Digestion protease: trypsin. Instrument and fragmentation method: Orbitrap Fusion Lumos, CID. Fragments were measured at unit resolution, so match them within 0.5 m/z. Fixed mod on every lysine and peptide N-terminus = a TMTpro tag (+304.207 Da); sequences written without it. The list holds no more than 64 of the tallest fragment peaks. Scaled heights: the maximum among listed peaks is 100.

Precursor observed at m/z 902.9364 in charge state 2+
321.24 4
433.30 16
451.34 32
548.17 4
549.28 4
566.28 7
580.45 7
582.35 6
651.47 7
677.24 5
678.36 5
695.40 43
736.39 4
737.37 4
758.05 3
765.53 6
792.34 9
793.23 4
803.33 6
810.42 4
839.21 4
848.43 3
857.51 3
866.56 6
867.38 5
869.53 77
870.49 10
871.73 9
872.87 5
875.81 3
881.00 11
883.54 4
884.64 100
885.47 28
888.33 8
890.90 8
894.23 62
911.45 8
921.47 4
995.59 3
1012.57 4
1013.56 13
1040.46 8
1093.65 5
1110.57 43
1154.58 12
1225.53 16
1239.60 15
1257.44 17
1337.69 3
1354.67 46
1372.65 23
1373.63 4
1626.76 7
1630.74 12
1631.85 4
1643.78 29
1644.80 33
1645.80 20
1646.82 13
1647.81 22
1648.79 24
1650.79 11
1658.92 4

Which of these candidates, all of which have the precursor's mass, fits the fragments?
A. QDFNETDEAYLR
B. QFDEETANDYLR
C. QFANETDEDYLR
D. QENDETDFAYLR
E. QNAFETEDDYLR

Candidate C. Matched b and y ions per candidate: 12 for A, 11 for B, 19 for C, 6 for D and 13 for E.

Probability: 99%
Peaks accounted for:
b_1: 433.30
y_3: 451.34
y_4-NH3: 549.28
y_4: 566.28
b_2: 580.45
b_3: 651.47
y_5-NH3: 678.36
y_5: 695.40
b_4: 765.53
y_6-H2O: 792.34
y_6-H2O isotope: 793.23
y_6: 810.42
a_5: 866.56
precursor-H2O^2: 894.23
y_7: 911.45
b_6: 995.59
y_8: 1040.46
b_7-NH3: 1093.65
b_7: 1110.57
y_9: 1154.58
y_10: 1225.53
b_8: 1239.60
b_9-NH3: 1337.69
b_9: 1354.67
y_11: 1372.65
y_11 isotope: 1373.63
b_11: 1630.74
b_11 isotope: 1631.85